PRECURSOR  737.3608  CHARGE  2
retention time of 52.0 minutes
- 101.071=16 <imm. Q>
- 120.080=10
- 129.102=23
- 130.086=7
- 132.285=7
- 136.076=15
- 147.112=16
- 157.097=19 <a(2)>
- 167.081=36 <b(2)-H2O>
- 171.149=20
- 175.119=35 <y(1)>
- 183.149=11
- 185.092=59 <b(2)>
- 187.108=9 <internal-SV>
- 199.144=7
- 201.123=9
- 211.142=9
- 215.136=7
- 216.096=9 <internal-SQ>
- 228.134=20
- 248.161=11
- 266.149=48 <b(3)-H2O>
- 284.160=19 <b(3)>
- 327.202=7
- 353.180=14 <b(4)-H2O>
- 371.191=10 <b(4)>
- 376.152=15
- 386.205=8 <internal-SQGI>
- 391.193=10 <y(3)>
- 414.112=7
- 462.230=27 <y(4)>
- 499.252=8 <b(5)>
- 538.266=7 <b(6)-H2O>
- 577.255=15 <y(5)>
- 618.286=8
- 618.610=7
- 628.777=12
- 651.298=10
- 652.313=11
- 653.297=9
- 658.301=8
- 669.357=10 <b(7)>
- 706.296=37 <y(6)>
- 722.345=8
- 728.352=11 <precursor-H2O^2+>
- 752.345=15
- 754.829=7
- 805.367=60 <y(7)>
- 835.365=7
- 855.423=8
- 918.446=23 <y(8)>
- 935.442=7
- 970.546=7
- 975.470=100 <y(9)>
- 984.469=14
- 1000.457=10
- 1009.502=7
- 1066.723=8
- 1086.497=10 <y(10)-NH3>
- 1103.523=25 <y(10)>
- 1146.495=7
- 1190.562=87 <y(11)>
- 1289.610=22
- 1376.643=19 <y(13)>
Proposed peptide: PSVSQGIVEDASER, probability 0.99
Error: -2.5 ppm
Matched intensity: 65%
Order not fixed by the main ion series: S12-E13

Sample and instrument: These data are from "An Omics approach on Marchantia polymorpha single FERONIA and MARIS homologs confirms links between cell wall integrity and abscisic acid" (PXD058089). The sample comes from Marchantia polymorpha. Sample conditions: run type: fraction series; material: thallus with rhizoids; pooled conditions: Tak-1, Tak-2, Mpfer-1, Mpmri-1; extract: strong cation exchange fractionation; fraction: SCX fraction 5. Protease for the digest: trypsin. Fragmentation was carried out by HCD, with Q Exactive Plus as the instrument.